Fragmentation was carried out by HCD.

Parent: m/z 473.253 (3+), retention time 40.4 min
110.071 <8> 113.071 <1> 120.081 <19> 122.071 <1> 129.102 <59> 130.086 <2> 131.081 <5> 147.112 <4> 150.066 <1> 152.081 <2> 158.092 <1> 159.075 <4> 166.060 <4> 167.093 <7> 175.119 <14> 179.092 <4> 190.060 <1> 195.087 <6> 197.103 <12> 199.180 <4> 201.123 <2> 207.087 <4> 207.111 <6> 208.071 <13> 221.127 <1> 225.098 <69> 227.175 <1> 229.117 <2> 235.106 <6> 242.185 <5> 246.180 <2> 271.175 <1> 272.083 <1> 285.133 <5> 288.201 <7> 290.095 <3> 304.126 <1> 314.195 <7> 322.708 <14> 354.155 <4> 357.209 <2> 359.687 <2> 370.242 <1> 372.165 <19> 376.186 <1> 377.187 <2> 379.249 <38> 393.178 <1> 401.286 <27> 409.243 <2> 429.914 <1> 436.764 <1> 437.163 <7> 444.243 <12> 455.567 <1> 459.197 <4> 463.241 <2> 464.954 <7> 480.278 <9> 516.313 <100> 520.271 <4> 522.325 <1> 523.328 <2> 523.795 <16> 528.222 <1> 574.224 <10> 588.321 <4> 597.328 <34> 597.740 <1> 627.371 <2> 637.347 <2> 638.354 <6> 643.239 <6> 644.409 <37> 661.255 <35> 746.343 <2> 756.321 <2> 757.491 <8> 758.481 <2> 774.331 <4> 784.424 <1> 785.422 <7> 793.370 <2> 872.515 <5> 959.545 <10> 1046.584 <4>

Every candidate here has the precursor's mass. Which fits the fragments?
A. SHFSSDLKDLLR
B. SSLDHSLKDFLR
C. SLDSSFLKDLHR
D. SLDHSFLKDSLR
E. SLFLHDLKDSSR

Best fit: A
Totals of matched b and y ions: 20 for A, 2 for B, 2 for C, 3 for D and 2 for E.

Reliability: 99%
Fragment annotation: 110.07 is imm H; 120.08 is imm F; 158.09 is y1-NH3; 175.12 is y1; 197.10 is a2; 199.18 is internal LL-CO; 201.12 is internal DL-CO; 207.09 is b2-H2O; 207.11 is internal FS-CO; 225.10 is b2; 227.18 is internal LL; 229.12 is internal DL; 235.11 is internal FS; 242.19 is internal LK; 271.18 is y2-NH3; 285.13 is internal HF; 288.20 is y2; 290.10 is internal SSD; 314.20 is y5-NH3²⁺; 322.71 is y5²⁺; 354.16 is b3-H2O; 370.24 is y6-H2O²⁺; 372.17 is b3; 379.25 is y6²⁺; 401.29 is y3; 436.76 is y7²⁺; 437.16 is internal FSSD; 444.24 is y11³⁺; 459.20 is b4; 480.28 is y8²⁺; 516.31 is y4; 523.80 is y9²⁺; 528.22 is b5-H2O; 588.32 is y10-H2O²⁺; 597.33 is y10²⁺; 643.24 is b6-H2O; 644.41 is y5; 661.26 is b6; 746.34 is a7; 756.32 is b7-H2O; 757.49 is y6; 774.33 is b7; 872.52 is y7; 959.55 is y8; 1046.58 is y9